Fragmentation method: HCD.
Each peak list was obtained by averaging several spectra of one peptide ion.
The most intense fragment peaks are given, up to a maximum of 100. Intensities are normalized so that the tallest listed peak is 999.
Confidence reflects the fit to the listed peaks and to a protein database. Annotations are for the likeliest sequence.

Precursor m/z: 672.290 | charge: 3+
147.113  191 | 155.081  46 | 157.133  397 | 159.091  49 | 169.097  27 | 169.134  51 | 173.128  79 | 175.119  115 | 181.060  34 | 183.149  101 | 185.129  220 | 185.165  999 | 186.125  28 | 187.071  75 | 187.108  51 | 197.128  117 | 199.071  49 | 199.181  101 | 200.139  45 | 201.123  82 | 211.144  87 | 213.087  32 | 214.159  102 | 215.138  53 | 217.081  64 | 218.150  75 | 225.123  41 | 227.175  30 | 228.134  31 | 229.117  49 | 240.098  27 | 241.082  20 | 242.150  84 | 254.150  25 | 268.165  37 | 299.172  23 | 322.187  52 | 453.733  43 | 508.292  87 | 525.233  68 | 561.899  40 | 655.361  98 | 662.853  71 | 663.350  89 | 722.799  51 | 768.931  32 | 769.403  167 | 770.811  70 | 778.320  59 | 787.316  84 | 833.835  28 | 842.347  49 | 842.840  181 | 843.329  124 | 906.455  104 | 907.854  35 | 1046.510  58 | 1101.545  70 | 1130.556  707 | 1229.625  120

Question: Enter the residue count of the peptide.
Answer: A total of 14 residues.

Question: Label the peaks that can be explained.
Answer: 157.133 (a2), 175.119 (y1), 185.129 (b2), 322.187 (y2), 453.733 (y7^2), 508.292 (y4), 655.361 (y5), 769.403 (y6), 778.320 (y10-H2O^2), 787.316 (y10^2), 842.840 (y11-H2O^2), 843.329 (y11-NH3^2), 906.455 (y7)

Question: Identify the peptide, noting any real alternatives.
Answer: ALQEC(gsh)MQHNFSVFR, 0.99

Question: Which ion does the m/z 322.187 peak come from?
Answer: You are looking at y2 at m/z 322.187, which corresponds to the last 2 residues (FR), charge 1+.